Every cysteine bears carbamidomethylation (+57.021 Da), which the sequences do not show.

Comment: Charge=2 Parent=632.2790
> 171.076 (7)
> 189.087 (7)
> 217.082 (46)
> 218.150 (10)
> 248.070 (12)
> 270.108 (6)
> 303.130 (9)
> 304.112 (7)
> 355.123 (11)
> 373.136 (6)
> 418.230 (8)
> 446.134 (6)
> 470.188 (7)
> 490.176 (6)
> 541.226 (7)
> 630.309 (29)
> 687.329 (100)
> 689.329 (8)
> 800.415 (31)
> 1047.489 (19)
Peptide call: TDSCIGPDAEAK
Conf.: very high
Runners-up: n/a
Calculated monoisotopic mass: 1262.5449 Da; Explained intensity: 82%; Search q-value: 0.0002; Observed mass: 1262.543 Da
Labelled peaks: 687.33 = y7 | 217.08 = b2 | 800.42 = y8 | 630.31 = y6 | 1047.49 = y10 | 248.07 = SC internal | 218.15 = y2 | 418.23 = y4 | 189.09 = a2 | 304.11 = b3 | 270.11 = GPD internal | 446.13 = b4-H2O

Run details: The enzyme used for digestion was trypsin. What were the spectra measured on? Q Exactive.